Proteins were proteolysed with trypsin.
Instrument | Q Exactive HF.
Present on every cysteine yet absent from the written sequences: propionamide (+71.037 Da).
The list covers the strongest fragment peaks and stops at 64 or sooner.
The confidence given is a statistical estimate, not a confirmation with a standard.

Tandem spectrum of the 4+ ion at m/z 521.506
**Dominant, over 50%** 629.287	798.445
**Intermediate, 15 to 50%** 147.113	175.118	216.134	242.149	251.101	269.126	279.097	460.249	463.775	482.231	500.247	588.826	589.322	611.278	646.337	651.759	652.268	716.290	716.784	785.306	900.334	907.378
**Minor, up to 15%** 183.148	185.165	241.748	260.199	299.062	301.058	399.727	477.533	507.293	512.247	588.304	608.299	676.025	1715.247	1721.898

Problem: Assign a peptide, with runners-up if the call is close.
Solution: ERVDEYDYSKPIQGQQK
Probability correct: 99%
Could also be: none found

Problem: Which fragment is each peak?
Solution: y1 = 147.113, y4 = 460.249, y5 = 588.304, y7 = 798.445, y7++ = 399.727, y8++ = 463.775, y9++ = 507.293, y10++ = 588.826, y11++ = 646.337, b4 = 500.247, b5 = 629.287, b7 = 907.378, b2-NH3 = 269.126, b4-H2O = 482.231, b5-H2O = 611.278, int(SK) = 216.134, int(IQ) = 242.149, int(YS) = 251.101, int(YD) = 279.097

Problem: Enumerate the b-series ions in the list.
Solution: b4, b5 and b7.

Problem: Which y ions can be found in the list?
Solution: y1, y4, y5, y7, y8, y9, y10 and y11.

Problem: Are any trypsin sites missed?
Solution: The number of missed sites is 1: after R2.

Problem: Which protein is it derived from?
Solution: Succinate dehydrogenase [ubiquinone] flavoprotein subunit, mitochondrial (SDHA, P31039), residues 600 to 616 (not unique: other genes encoding it, 1).